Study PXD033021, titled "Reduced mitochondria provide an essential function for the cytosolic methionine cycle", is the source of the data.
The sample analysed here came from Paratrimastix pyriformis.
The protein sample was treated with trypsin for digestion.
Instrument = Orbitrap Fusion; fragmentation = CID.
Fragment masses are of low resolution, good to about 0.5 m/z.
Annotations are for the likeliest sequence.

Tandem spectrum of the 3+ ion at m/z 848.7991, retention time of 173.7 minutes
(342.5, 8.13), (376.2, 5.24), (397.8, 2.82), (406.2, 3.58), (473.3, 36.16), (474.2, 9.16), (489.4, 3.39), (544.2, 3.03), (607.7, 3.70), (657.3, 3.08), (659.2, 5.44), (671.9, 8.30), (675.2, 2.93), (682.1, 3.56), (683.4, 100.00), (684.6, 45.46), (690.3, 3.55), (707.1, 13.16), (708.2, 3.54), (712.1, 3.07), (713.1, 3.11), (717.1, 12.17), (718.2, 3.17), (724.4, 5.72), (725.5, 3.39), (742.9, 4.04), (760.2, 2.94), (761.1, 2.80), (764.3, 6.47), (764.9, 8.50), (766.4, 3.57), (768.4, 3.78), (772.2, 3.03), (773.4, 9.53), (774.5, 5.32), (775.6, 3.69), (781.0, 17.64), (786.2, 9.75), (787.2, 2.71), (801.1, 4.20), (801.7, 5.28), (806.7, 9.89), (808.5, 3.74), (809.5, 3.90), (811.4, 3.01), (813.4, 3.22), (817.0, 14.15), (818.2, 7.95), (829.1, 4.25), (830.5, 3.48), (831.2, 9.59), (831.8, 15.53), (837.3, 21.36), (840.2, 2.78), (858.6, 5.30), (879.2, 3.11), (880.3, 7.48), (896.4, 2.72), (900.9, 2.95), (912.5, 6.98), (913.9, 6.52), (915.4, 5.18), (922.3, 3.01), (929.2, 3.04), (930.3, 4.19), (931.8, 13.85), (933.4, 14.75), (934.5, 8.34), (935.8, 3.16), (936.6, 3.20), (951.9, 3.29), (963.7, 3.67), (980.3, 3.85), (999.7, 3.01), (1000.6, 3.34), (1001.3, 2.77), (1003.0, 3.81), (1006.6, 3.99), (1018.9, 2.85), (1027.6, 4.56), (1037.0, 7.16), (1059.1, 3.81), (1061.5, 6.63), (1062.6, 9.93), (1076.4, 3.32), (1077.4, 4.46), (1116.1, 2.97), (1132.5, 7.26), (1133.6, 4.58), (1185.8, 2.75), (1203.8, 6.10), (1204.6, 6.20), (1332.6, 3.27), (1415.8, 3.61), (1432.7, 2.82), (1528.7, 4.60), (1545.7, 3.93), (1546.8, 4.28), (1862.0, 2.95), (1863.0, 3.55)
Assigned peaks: y4 2+ (342.5), y1 (376.2), y5 2+ (406.2), y2 (473.3), y2 isotope (474.2), b5 (544.2), y10 2+ (671.9), y4 (683.4), y4 isotope (684.6), y11 2+ (707.1), b13 2+ (717.1), b7-H2O (768.4), b14 2+ (773.4), b7 (786.2), b7 isotope (787.2), y13 2+ (806.7), y5 (811.4), b15 2+ (817.0), y6 (912.5), b8-H2O (915.4), b17 2+ (931.8), b8 (933.4), b8 isotope (934.5), y15 2+ (936.6), y7 (999.7), b9 (1061.5), b10 (1132.5), b10 isotope (1133.6), b13 (1432.7), b14-NH3 (1528.7), b14 (1545.7), b14 isotope (1546.8)
Candidate: VDTIDELFQAAQTLSTQPLPK[TMT6plex]
Conf.: 0.99
Calculated mass: 2543.3686 Da; Mass error: +2.7 ppm; Share of listed intensity explained: 54%; Backbone bonds with an ion: 14 of 20; Taxon: Paratrimastix pyriformis; Neutral mass: 2543.375 Da; Residues the ladder does not order: V1-D5, Q12-T13, P18-L19